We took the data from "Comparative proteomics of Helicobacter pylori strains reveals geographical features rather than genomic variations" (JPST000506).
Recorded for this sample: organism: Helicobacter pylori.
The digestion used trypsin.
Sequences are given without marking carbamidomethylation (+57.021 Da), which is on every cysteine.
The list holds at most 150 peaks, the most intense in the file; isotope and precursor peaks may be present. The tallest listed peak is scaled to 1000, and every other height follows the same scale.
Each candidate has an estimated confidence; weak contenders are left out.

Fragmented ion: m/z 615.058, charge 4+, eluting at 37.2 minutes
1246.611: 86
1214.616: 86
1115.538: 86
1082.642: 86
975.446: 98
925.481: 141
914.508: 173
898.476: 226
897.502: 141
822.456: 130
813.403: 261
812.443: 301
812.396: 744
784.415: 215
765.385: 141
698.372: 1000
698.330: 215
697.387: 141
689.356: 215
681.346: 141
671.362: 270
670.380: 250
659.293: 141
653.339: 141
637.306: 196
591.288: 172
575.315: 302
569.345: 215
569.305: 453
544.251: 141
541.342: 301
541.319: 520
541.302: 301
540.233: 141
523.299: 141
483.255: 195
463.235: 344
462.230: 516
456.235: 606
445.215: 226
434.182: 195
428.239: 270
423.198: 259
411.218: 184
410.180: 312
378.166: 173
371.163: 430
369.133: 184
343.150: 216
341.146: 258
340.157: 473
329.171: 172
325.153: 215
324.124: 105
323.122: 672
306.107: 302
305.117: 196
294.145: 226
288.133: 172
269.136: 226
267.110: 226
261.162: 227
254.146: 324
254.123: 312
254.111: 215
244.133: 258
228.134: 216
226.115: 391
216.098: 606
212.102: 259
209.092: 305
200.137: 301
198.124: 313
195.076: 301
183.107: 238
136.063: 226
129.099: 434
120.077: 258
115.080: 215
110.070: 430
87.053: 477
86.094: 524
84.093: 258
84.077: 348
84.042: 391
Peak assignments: 261.162 is y2 +NK, 462.230 is y4 +SN, 575.315 is y5 +L, 689.356 is y6 +N, 1115.538 is y10, 1246.611 is y11 +M, 659.293 is y12^2 +A, 456.235 is b4, 569.305 is b5 +L, 698.372 is b6 +E, 812.396 is b7 +N, 925.481 is b8 +L, 129.099 is y1-H2O, 244.133 is y2-NH3, 445.215 is y4-NH3, 671.362 is y6-H2O, 254.123 is b2-NH3, 325.153 is b3-NH3, 681.346 is b6-NH3, 87.053 is a1, 428.239 is a4, 541.319 is a5, 784.415 is a7, 340.157 is internal NPQ, 84.042 is imm E-H2O, 86.094 is imm L/I, 813.403 is b7 13C
Proposed sequence: NRANLENLTNAMSNPQNLSNNK
Confidence in the match: tentative
Close rivals: NRANIENLTNAMSNPQNLSNNK (tentative)